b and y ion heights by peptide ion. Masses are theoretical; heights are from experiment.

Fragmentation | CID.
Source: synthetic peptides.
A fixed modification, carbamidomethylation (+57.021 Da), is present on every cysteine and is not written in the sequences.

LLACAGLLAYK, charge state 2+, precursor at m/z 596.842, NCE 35
227.175; 27% (b(2)) / 298.213; 9% (b(3)) / 310.176; 15% (y(2)) / 381.213; 22% (y(3)) / 448.239; 4% (y(8)++) / 458.243; 8% (b(4))
483.758; 36% (y(9)++) / 494.297; 13% (y(4)) / 529.280; 12% (b(5)) / 540.299; 10% (y(10)++) / 586.302; 3% (b(6)) / 607.381; 4% (y(5))
664.403; 31% (y(6)) / 699.386; 8% (b(7)) / 735.440; 28% (y(7)) / 812.470; 14% (b(8)) / 883.507; 18% (b(9)) / 895.471; 32% (y(8))
966.508; 100% (y(9)) / 1046.570; 8% (b(10)) / 1079.592; 4% (y(10))

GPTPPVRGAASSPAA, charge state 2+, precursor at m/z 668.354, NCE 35
256.129; 3% (b(3)) / 258.145; 20% (y(3)) / 345.177; 6% (y(4)) / 432.209; 2% (y(5)) / 443.741; 2% (y(10)++) / 450.235; 1% (b(5))
452.754; 2% (b(10)++) / 492.267; 1% (y(11)++) / 496.270; 6% (b(11)++) / 503.246; 2% (y(6)) / 539.786; 6% (b(12)++) / 540.793; 100% (y(12)++)
549.303; 4% (b(6)) / 574.283; 3% (y(7)) / 588.312; 8% (b(13)++) / 591.317; 6% (y(13)++) / 623.831; 37% (b(14)++) / 631.305; 5% (y(8))
639.844; 16% (y(14)++) / 705.404; 3% (b(7)) / 787.406; 3% (y(9)) / 833.463; 5% (b(9)) / 886.474; 2% (y(10)) / 904.500; 11% (b(10))
983.527; 6% (y(11)) / 991.532; 12% (b(11)) / 1078.564; 36% (b(12)) / 1080.580; 14% (y(12)) / 1181.627; 1% (y(13))

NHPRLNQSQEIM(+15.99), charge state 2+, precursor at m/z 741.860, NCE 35
252.109; 15% (b(2)) / 279.137; 7% (y(2)) / 408.180; 4% (y(3)) / 474.244; 2% (b(8)++) / 505.263; 4% (b(4)) / 536.238; 5% (y(4))
538.273; 5% (b(9)++) / 567.782; 9% (y(9)++) / 602.794; 57% (b(10)++) / 616.309; 18% (y(10)++) / 618.347; 4% (b(5)) / 623.271; 6% (y(5))
659.337; 100% (b(11)++) / 684.838; 24% (y(11)++) / 732.390; 33% (b(6)) / 860.449; 11% (b(7)) / 865.372; 3% (y(7)) / 947.481; 5% (b(8))
978.456; 2% (y(8)) / 1075.539; 10% (b(9)) / 1204.582; 16% (b(10)) / 1231.610; 55% (y(10)) / 1317.666; 4% (b(11))

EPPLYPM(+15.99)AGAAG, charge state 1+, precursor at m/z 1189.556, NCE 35
590.260; 100% (y(7)) / 753.324; 13% (y(8)) / 844.391; 2% (b(7)) / 866.408; 1% (y(9)) / 915.428; 7% (b(8)) / 963.460; 20% (y(10))
972.450; 4% (b(9)) / 1043.487; 19% (b(10)) / 1060.513; 3% (y(11)) / 1114.524; 23% (b(11))

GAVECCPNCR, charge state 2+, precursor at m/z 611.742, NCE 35
175.119; 2% (y(1)) / 228.134; 9% (b(3)) / 335.150; 9% (y(2)) / 353.642; 3% (y(5)++) / 357.177; 15% (b(4)) / 433.657; 14% (y(6)++)
449.193; 6% (y(3)) / 498.178; 34% (y(7)++) / 517.208; 26% (b(5)) / 546.245; 100% (y(4)) / 547.712; 62% (y(8)++) / 583.231; 2% (y(9)++)
677.238; 39% (b(6)) / 706.276; 63% (y(5)) / 774.291; 2% (b(7)) / 866.307; 68% (y(6)) / 888.334; 5% (b(8)) / 995.349; 35% (y(7))
1048.365; 6% (b(9)) / 1094.418; 2% (y(8))

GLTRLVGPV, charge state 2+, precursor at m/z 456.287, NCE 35
171.113; 3% (b(2)) / 215.139; 18% (y(2)) / 272.160; 65% (y(3)) / 371.229; 12% (y(4)) / 397.748; 15% (b(8)++) / 428.262; 9% (b(4))
484.313; 2% (y(5)) / 541.346; 11% (b(5)) / 640.414; 100% (y(6)) / 697.436; 19% (b(7)) / 741.462; 15% (y(7)) / 794.488; 2% (b(8))

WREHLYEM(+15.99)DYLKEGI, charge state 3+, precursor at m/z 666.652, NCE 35
305.148; 11% (b(4)++) / 318.166; 5% (y(3)) / 343.188; 8% (b(2)) / 361.708; 30% (y(6)++) / 443.222; 43% (b(6)++) / 446.261; 35% (y(4))
472.230; 8% (b(3)) / 492.739; 11% (y(8)++) / 507.743; 62% (b(7)++) / 557.260; 14% (y(9)++) / 559.345; 49% (y(5)) / 581.261; 51% (b(8)++)
609.289; 100% (b(4)) / 638.774; 78% (b(9)++) / 695.334; 8% (y(11)++) / 720.306; 38% (b(10)++) / 722.408; 89% (y(6)) / 763.863; 14% (y(12)++)
776.848; 70% (b(11)++) / 828.385; 3% (y(13)++) / 837.435; 43% (y(7)) / 840.896; 30% (b(12)++) / 885.437; 27% (b(6)) / 905.417; 22% (b(13)++)
906.435; 8% (y(14)++) / 933.928; 19% (b(14)++) / 984.471; 27% (y(8)) / 1014.479; 14% (b(7)) / 1113.513; 22% (y(9)) / 1276.577; 11% (y(10))

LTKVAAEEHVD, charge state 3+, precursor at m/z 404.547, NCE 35
134.045; 2% (y(1)) / 215.139; 5% (b(2)) / 233.113; 2% (y(2)) / 292.692; 4% (b(6)++) / 314.632; 2% (y(5)++) / 343.234; 3% (b(3))
350.151; 4% (y(6)++) / 357.213; 3% (b(7)++) / 370.172; 2% (y(3)) / 385.669; 3% (y(7)++) / 442.302; 1% (b(4)) / 490.264; 13% (b(9)++)
499.215; 55% (y(4)) / 513.340; 3% (b(5)) / 539.798; 8% (b(10)++) / 549.775; 100% (y(10)++) / 584.377; 2% (b(6)) / 628.257; 7% (y(5))
699.294; 3% (y(6)) / 770.332; 2% (y(7)) / 869.400; 2% (y(8))

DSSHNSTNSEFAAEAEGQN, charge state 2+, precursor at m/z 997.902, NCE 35
318.141; 8% (y(3)) / 427.157; 2% (b(4)) / 447.183; 9% (y(4)) / 518.221; 35% (y(5)) / 541.200; 5% (b(5)) / 628.232; 5% (b(6))
639.255; 2% (b(12)++) / 647.263; 30% (y(6)) / 674.774; 2% (b(13)++) / 718.300; 35% (y(7)) / 729.280; 9% (b(7)) / 739.295; 5% (b(14)++)
774.813; 8% (b(15)++) / 789.337; 38% (y(8)) / 839.335; 21% (b(16)++) / 843.323; 25% (b(8)) / 867.846; 12% (b(17)++) / 896.872; 10% (y(17)++)
930.355; 12% (b(9)) / 931.875; 93% (b(18)++) / 936.406; 37% (y(9)) / 940.388; 23% (y(18)++) / 1059.397; 50% (b(10)) / 1065.448; 7% (y(10))
1152.480; 15% (y(11)) / 1206.466; 69% (b(11)) / 1266.523; 9% (y(12)) / 1277.503; 81% (b(12)) / 1348.540; 96% (b(13)) / 1367.571; 4% (y(13))
1454.603; 4% (y(14)) / 1477.583; 100% (b(14)) / 1548.620; 43% (b(15)) / 1568.646; 2% (y(15)) / 1677.662; 42% (b(16)) / 1734.684; 8% (b(17))

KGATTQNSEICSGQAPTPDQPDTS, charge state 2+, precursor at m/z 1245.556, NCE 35
419.177; 9% (y(4)) / 547.236; 9% (y(5)) / 587.315; 3% (b(6)) / 701.358; 4% (b(7)) / 759.316; 63% (y(7)) / 788.390; 3% (b(8))
860.363; 4% (y(8)) / 866.402; 1% (b(17)++) / 914.928; 3% (b(18)++) / 917.432; 11% (b(9)) / 957.416; 100% (y(9)) / 972.442; 3% (b(19)++)
1028.453; 61% (y(10)) / 1030.516; 41% (b(10)) / 1036.471; 26% (b(20)++) / 1084.997; 3% (b(21)++) / 1142.511; 15% (b(22)++) / 1156.512; 4% (y(11))
1190.547; 16% (b(11)) / 1193.035; 11% (b(23)++) / 1213.533; 9% (y(12)) / 1277.579; 12% (b(12)) / 1300.565; 9% (y(13)) / 1334.600; 7% (b(13))
1460.596; 20% (y(14)) / 1462.659; 52% (b(14)) / 1533.696; 96% (b(15)) / 1573.680; 6% (y(15)) / 1630.749; 2% (b(16)) / 1702.722; 2% (y(16))
1731.797; 63% (b(17)) / 1789.755; 1% (y(17)) / 1903.797; 2% (y(18)) / 1943.876; 12% (b(19))

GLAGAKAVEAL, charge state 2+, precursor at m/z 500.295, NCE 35
171.113; 6% (b(2)) / 203.139; 18% (y(2)) / 242.150; 9% (b(3)) / 299.171; 3% (b(4)) / 315.695; 2% (y(6)++) / 332.182; 15% (y(3))
351.213; 2% (y(7)++) / 370.208; 14% (b(5)) / 379.724; 3% (y(8)++) / 399.229; 9% (b(9)++) / 415.243; 21% (y(9)++) / 431.250; 3% (y(4))
434.748; 100% (b(10)++) / 471.785; 12% (y(10)++) / 569.341; 6% (b(7)) / 630.382; 12% (y(6)) / 668.409; 36% (b(8)) / 701.419; 7% (y(7))
758.441; 15% (y(8)) / 797.452; 52% (b(9)) / 829.478; 19% (y(9)) / 868.489; 58% (b(10))

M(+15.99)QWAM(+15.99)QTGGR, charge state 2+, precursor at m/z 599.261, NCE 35
175.119; 1% (y(1)) / 232.140; 4% (y(2)) / 276.101; 32% (b(2)) / 289.162; 17% (y(3)) / 333.155; 3% (y(6)++) / 390.210; 23% (y(4))
461.714; 8% (y(8)++) / 462.181; 41% (b(3)) / 518.268; 23% (y(5)) / 525.743; 10% (y(9)++) / 533.218; 100% (b(4)) / 665.304; 35% (y(6))
680.253; 13% (b(5)) / 736.341; 79% (y(7)) / 808.312; 11% (b(6)) / 909.359; 7% (b(7)) / 922.420; 94% (y(8)) / 966.381; 4% (b(8))
1023.402; 4% (b(9)) / 1050.479; 15% (y(9))

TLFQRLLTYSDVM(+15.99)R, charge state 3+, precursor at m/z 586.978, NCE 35
215.139; 11% (b(2)) / 312.145; 1% (y(5)++) / 322.154; 2% (y(2)) / 362.207; 2% (b(3)) / 380.229; 5% (b(6)++) / 393.676; 7% (y(6)++)
421.223; 6% (y(3)) / 436.771; 14% (b(7)++) / 444.200; 10% (y(7)++) / 487.295; 11% (b(8)++) / 490.266; 1% (b(4)) / 500.742; 2% (y(8)++)
536.250; 14% (y(4)) / 568.827; 12% (b(9)++) / 612.343; 6% (b(10)++) / 623.282; 29% (y(5)) / 635.335; 4% (y(10)++) / 646.367; 2% (b(5))
669.856; 5% (b(11)++) / 699.364; 12% (y(11)++) / 719.390; 3% (b(12)++) / 759.451; 7% (b(6)) / 772.898; 100% (y(12)++) / 786.345; 20% (y(6))
792.908; 2% (b(13)++) / 829.440; 1% (y(13)++) / 872.535; 10% (b(7)) / 887.393; 28% (y(7)) / 973.583; 6% (b(8)) / 1000.477; 2% (y(8))